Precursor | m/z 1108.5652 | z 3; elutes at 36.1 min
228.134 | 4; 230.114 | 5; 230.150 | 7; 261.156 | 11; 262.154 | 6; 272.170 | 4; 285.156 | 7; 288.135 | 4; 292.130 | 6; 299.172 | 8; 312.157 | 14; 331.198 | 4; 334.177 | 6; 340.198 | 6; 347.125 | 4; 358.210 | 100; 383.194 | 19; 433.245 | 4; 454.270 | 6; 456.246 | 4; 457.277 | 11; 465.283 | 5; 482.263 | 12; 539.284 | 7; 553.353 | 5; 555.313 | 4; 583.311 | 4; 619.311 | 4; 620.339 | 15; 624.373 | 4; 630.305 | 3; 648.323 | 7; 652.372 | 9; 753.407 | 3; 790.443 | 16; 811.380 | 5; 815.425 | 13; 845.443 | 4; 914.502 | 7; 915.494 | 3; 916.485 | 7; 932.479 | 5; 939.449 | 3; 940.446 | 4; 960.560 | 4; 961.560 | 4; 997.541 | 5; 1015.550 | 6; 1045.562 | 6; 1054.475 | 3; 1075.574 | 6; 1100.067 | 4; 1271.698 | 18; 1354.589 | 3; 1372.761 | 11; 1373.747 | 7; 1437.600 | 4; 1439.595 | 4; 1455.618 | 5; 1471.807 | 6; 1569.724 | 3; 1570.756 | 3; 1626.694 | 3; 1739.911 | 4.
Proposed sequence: TKTWMYQDNDATLGQVVTPVDAVGIYVPGGK
Conf.: almost certain, 99%
Could also be: n/a
Calculated monoisotopic mass: 3322.6544 Da
Precursor error: +5.8 ppm
Bond coverage: 18 of 30
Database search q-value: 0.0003
Source protein: Histidinol dehydrogenase (hisD, A0A0K2G8J1)
Measured neutral mass: 3322.674 Da
Residues the ladder does not order: T1-K2, W4-M5, N9-A11, L13-V16, P19-V20, A22-V23, G24-I25, G29-K31
Fragment assignments: int. QV at 228.13, b2 at 230.15, y3 at 261.16, int. GQV at 285.16, int. TW at 288.14, int. YQ at 292.13, int. LGQ at 299.17, int. PVD at 312.16, b3 at 331.20, int. GIY at 334.18, y4-H2O at 340.20, y4 at 358.21, int. PVDA at 383.19, int. VGIY at 433.25, y5 at 457.28, int. PVDAV at 482.26, int. PVDAVG at 539.28, y6 at 620.34, b5-H2O at 630.31, b5 at 648.32, y8 at 790.44, b6 at 811.38, b7 at 939.45, y10 at 960.56, y10 isotope at 961.56, b8 at 1054.48, y11 at 1075.57, y13 at 1271.70, b11 at 1354.59, y14 at 1372.76, b12-H2O at 1437.60, b12 at 1455.62, y15 at 1471.81

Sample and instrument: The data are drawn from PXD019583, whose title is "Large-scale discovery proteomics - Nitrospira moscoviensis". Material from Nitrospira moscoviensis was analysed. Sample conditions: strain: M-1; genome: NZ_CP011801.1; material: cells; medium: NOB mineral salts medium with nitrite; setting: membrane bioreactor, steady state; extract: membrane protein fraction (DDM solubilised). Proteins were cut into peptides with trypsin. The instrument was Q Exactive.